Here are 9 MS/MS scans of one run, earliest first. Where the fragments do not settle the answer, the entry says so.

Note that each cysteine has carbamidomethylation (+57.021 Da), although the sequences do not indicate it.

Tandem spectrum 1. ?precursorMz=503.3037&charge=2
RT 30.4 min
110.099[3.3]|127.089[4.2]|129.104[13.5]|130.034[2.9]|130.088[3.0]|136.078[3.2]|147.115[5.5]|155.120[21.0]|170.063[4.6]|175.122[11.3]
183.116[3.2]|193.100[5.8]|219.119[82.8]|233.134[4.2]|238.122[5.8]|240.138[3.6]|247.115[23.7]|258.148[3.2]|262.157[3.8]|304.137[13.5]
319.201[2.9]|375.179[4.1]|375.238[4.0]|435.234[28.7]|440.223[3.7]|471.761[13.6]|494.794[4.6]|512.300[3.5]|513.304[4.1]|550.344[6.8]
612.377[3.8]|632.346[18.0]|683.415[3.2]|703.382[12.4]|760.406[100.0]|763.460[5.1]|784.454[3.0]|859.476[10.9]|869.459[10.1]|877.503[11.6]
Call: KNNVYIVR (medium, 80%)
Peak labels: immonium Y at 136.08, y1 at 175.12, y4 at 550.34, y6 at 763.46, y7 at 877.50

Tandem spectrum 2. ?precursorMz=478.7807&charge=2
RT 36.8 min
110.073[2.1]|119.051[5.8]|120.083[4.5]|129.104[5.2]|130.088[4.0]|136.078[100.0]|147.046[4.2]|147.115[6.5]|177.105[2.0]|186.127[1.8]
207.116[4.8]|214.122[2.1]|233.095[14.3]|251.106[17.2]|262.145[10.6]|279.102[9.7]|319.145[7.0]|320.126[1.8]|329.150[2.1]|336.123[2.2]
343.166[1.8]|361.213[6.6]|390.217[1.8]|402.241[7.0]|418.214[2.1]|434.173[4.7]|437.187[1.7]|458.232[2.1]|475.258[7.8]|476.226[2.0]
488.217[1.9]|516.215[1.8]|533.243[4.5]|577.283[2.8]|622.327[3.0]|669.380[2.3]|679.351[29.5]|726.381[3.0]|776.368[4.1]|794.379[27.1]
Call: INDLVPSAK (fairly high, 90%)
Peak labels: y1-NH3 at 130.09, y1 at 147.12, b3 at 343.17, y4 at 402.24

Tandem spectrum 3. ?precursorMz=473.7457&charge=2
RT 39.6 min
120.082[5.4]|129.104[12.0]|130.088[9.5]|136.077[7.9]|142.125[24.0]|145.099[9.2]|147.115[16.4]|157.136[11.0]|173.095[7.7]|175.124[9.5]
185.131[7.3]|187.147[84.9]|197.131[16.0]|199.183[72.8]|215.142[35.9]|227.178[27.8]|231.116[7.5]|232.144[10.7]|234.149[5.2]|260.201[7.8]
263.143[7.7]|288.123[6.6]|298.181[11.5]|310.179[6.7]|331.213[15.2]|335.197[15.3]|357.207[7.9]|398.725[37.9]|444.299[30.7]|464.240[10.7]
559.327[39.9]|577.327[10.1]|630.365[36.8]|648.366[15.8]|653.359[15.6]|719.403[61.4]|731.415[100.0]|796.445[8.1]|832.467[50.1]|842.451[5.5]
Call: QFM(+15.99)TYLK (fairly high, 90%)
Peak labels: immonium F at 120.08, y1-NH3 at 130.09, immonium Y at 136.08, y1 at 147.12, y2 at 260.20

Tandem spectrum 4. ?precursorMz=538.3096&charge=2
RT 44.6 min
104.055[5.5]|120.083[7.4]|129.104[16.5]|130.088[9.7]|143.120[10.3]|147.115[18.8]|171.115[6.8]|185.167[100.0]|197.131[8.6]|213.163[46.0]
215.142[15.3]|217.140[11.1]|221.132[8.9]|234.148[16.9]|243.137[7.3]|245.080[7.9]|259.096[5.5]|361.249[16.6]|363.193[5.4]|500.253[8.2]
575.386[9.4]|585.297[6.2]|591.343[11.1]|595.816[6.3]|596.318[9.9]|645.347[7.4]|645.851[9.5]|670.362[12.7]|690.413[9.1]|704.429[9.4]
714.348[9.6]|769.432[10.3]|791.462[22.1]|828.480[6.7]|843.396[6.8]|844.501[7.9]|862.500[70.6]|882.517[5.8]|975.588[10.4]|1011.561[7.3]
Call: EEILTLTEK (fairly high, 90%)
Peak labels: y1-NH3 at 130.09, y1 at 147.12, b2 at 259.10, y5 at 591.34, y6 at 704.43

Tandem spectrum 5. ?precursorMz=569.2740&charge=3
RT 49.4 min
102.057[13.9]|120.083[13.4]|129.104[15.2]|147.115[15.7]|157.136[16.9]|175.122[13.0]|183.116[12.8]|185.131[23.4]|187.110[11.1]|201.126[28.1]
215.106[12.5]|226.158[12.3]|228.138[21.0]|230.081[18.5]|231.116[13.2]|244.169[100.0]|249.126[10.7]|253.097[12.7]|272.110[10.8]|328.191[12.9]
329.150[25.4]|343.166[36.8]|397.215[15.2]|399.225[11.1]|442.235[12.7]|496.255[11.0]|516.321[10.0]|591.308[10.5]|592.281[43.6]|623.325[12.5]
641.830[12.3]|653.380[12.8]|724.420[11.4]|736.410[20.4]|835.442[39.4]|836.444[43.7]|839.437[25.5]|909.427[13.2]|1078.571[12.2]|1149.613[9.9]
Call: EFM(+15.99)TDDNLAHIIDR (fairly high, 90%)
Peak labels: a1 at 102.06, immonium F at 120.08, y1 at 175.12, a2 at 249.13, y4 at 516.32, y10++ at 591.31, y11++ at 641.83, y5 at 653.38, y6 at 724.42
Another precursor seems to contribute: INDVLALEPEIHDPK/3 at m/z 568.31, with y1 at 147.12, b2 at 228.14, y2 at 244.17, b3 at 343.17, b4 at 442.24, y4 at 496.26, y7 at 835.44

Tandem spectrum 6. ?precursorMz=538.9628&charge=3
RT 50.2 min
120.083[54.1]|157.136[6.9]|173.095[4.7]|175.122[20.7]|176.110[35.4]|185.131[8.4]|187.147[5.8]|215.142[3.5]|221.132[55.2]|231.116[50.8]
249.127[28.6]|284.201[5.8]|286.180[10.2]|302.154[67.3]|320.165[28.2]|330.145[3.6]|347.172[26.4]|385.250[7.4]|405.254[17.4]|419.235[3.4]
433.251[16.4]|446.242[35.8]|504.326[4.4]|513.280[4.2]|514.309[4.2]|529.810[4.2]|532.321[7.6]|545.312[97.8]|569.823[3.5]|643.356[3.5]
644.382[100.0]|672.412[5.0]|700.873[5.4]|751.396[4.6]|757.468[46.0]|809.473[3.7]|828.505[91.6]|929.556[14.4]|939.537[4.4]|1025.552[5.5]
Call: ITDFLSEHAEIIAR (fairly high, 90%)
Peak labels: immonium F at 120.08, y1 at 175.12, a2 at 187.15, b2 at 215.14, y9++ at 513.28, y10++ at 569.82, y11++ at 643.36, y6 at 672.41, y12++ at 700.87, y13++ at 751.40, y7 at 809.47, y9 at 1025.55
Another precursor seems to contribute: FTALVVVGDR/2 at m/z 538.82, with b2 at 249.13, b3 at 320.17, y3 at 347.17, b4 at 433.25, y4 at 446.24, b5 at 532.32, y5 at 545.31, y6 at 644.38, y7 at 757.47, y8 at 828.51, y9 at 929.56

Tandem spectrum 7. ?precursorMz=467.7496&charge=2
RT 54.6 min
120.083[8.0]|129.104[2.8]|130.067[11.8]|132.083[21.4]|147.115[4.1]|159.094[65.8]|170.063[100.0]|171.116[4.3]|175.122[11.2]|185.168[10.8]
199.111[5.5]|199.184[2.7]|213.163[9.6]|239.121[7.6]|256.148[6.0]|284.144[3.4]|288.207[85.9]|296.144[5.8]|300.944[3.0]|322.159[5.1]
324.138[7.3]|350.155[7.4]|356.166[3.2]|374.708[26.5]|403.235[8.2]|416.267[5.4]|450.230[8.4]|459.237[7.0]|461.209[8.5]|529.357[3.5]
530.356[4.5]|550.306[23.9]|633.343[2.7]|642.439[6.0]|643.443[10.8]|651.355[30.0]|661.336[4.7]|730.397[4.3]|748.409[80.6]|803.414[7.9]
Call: WPTFDLR (high, 99%)
Peak labels: immonium F at 120.08, immonium W at 159.09, int. PT-CO at 171.12, y1 at 175.12, int. PT at 199.11, a2 at 256.15, b2 at 284.14, y2 at 288.21, y6++ at 374.71, y3 at 403.24, precursor-NH3++ at 459.24, int. PTFD at 461.21, y4 at 550.31, y5-H2O at 633.34, y5 at 651.36, y6-H2O at 730.40, y6 at 748.41

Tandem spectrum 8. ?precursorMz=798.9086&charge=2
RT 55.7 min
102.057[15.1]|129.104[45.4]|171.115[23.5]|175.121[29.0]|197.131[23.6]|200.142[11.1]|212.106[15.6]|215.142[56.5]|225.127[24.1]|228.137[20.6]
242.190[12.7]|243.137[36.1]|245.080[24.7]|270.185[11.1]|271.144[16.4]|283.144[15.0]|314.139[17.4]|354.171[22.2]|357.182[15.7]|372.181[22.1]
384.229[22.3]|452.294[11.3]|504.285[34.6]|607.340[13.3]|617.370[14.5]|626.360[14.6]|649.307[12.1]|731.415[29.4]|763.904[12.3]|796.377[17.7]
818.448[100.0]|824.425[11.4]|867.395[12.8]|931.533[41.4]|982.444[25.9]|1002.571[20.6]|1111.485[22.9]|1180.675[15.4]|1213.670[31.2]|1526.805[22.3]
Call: DELTNSLFQTVSDK (low, 60%)
Peak labels: b2 at 245.08, y7 at 824.43

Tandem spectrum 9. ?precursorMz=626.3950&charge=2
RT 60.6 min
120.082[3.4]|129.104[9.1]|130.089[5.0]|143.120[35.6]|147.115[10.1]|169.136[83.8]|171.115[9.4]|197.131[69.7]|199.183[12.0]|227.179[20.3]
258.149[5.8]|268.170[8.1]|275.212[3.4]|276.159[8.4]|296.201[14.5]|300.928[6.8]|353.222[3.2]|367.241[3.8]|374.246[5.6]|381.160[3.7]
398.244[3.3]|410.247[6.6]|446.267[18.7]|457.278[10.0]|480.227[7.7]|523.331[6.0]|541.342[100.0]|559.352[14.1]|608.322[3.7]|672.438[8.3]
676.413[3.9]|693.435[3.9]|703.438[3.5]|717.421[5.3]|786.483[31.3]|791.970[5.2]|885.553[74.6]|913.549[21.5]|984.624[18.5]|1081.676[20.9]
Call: GLPVVNLLGIEK (high, 99%)
Peak labels: y1-H2O at 129.10, y1-NH3 at 130.09, a2 at 143.12, y1 at 147.12, int. PV-CO at 169.14, b2 at 171.12, int. PV at 197.13, int. LL-CO at 199.18, int. LL at 227.18, y2-H2O at 258.15, b3 at 268.17, y2 at 276.16, int. PVV at 296.20, b4 at 367.24, int. NLLG at 398.24, int. PVVN at 410.25, y4 at 446.27, int. PVVNL at 523.33, y10++ at 541.34, y5 at 559.35, y6 at 672.44, b7-NH3 at 676.41, b7 at 693.44, y7 at 786.48, y8 at 885.55, y9 at 984.62, y10 at 1081.68

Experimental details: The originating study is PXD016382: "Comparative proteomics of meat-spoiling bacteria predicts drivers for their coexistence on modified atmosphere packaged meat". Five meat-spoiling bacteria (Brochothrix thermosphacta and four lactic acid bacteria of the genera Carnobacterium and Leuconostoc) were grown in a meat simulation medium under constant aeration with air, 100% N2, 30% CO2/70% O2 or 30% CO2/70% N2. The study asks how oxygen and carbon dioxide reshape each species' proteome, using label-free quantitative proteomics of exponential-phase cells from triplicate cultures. Experimental condition: material: bacterial cells; medium: meat simulation medium; time: exponential growth phase. The proteins underwent trypsin digestion. Instrument and fragmentation method: Q Exactive HF-X, HCD.